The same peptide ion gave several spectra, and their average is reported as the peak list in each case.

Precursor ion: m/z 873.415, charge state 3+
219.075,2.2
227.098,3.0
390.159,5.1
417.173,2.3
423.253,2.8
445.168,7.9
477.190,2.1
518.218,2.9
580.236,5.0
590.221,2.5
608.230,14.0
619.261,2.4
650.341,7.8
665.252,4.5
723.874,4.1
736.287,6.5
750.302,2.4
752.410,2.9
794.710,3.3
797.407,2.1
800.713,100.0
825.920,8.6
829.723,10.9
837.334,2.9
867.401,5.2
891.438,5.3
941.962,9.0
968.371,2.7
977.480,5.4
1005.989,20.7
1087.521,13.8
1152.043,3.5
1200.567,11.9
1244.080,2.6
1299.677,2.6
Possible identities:
1) MSPEYGATMGFFPVDHVTLDYLK 99%
Modifications: none
Intensity explained: 98%
Explained peaks: 219.075: b2, 227.098: internal PE, 390.159: internal PEY, 417.173: a4, 423.253: y3, 445.168: b4, 477.190: internal SPEY, 518.218: internal PEYGA, 580.236: a5, 590.221: b5-H2O, 608.230: b5, 619.261: internal PEYGAT, 650.341: y11++, 665.252: b6, 723.874: y12++, 736.287: b7, 752.410: y6, 797.407: y13++, 800.713: y21+++, 825.920: y14++, 829.723: y22+++, 837.334: b8, 867.401: prec-H2O+++, 891.438: y15++, 941.962: y16++, 968.371: b9, 977.480: y17++, 1005.989: y18++, 1087.521: y19++, 1152.043: y20++, 1200.567: y21++, 1244.080: y22++, 1299.677: y11

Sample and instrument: Origin (species): Zea mays. Acquired with CID fragmentation.